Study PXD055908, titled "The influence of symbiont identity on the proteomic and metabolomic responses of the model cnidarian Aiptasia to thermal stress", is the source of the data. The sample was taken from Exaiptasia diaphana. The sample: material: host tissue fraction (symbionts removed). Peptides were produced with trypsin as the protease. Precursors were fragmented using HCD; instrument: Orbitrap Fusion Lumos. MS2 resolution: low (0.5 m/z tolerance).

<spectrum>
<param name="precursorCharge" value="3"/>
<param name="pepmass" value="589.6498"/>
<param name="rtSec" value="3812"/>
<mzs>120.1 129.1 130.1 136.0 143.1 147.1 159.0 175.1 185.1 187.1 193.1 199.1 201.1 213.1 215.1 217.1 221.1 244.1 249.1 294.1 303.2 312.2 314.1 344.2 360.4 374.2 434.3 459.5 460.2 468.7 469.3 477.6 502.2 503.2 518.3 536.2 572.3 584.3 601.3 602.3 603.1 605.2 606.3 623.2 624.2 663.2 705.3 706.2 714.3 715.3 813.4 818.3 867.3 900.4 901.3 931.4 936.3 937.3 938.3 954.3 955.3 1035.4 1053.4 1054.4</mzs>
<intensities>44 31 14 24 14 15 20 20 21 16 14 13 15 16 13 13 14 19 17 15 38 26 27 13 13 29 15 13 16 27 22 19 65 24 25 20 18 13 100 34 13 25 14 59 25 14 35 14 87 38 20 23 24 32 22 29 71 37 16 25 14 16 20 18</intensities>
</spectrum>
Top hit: H(cam)VQNSPFSVLVQAQR
How sure: weak
Alternative assignments: (cam)-HVQNSPFSVLVQAQR, very weak
These differ only in where the modification sits.
Peak annotations under the best match: 175.1 is y1 +R, 303.2 is y2 +Q, 374.2 is y3 +A, 502.2 is y4 +Q, 601.3 is y5 +V, 714.3 is y6 +L, 813.4 is y7 +V, 900.4 is y8 +S, 294.1 is b2 +H(cam)V, 536.2 is b4 +QN, 623.2 is b5 +S, 312.2 is b5++, 867.3 is b7 +PF, 434.3 is b7++, 954.3 is b8 +S, 1053.4 is b9 +V, 605.2 is b5-H2O, 468.7 is b8-H2O++, 584.3 is y5-NH3 or b10++, 120.1 is imm. F, 503.2 is y4 iso1, 602.3 is y5 iso1, 624.2 is b5 iso1, 715.3 is y6 iso1, 901.3 is y8 iso1, 955.3 is b8 iso1